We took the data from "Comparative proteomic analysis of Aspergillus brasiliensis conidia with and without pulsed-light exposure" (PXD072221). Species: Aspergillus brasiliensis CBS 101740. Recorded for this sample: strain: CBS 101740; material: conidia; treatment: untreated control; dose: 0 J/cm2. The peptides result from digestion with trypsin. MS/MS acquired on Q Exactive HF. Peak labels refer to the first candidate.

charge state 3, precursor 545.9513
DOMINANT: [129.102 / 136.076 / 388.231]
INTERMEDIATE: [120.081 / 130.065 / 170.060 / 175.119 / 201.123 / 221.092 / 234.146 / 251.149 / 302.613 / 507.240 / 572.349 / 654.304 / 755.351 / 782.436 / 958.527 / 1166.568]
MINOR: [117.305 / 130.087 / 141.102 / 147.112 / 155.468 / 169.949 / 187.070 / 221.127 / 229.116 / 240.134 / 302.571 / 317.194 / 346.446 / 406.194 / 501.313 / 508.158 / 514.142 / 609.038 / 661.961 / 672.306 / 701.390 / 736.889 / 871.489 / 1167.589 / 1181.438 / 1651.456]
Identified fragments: 136.076 imm. Y, 388.231 y4, 572.349 y6, 958.527 y10, 175.119 y1, 221.092 b2, 871.489 y9, 501.313 y5, 317.194 y3, 736.889 y15++, 701.390 y7
Candidate: YGEAEKSGLEAIAAAR
Estimated probability: 0.99
Theoretical neutral mass: 1634.8264 Da | Precursor mass error: +3.5 ppm | Explained intensity: 35% | Bond coverage: 10 of 15 | Protein's organism: Aspergillus brasiliensis | Measured neutral mass: 1634.832 Da | Residues whose order the peaks leave open: E3-K6, G8-L9